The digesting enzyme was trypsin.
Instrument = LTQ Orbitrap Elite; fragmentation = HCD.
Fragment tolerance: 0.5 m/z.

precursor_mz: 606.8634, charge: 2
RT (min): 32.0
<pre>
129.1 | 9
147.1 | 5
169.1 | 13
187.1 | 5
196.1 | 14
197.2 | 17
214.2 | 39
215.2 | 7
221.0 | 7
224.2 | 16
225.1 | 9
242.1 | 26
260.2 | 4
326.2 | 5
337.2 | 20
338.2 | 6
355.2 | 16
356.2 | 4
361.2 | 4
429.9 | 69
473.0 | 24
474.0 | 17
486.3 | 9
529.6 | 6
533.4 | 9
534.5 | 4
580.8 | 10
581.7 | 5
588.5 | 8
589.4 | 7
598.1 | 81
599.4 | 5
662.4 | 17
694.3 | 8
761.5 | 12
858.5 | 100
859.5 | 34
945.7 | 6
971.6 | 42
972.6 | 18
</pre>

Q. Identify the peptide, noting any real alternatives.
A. QILPVEATTIK
ID confidence: near certain

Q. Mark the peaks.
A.
858.5: y8
598.1: p-18^2+
429.9: y8^2+
971.6: y9
214.2: a2
859.5: y8 iso1
242.1: b2
337.2: b3-18
972.6: y9 iso1
662.4: y6
224.2: b2-18
355.2: b3
761.5: y7
486.3: y9^2+
129.1: y1-18
533.4: y5
147.1: y1
361.2: y3
356.2: b3 iso1
260.2: y2

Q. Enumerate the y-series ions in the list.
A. y1, y2, y3, y5, y6, y7, y8 and y9.

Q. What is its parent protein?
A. DUF4340 domain-containing protein (Ccel_0298, B8I5A5, Ruminiclostridium cellulolyticum), residues 181 to 191.

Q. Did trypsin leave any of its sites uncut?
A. Count: 0.

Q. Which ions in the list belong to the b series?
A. b2 and b3.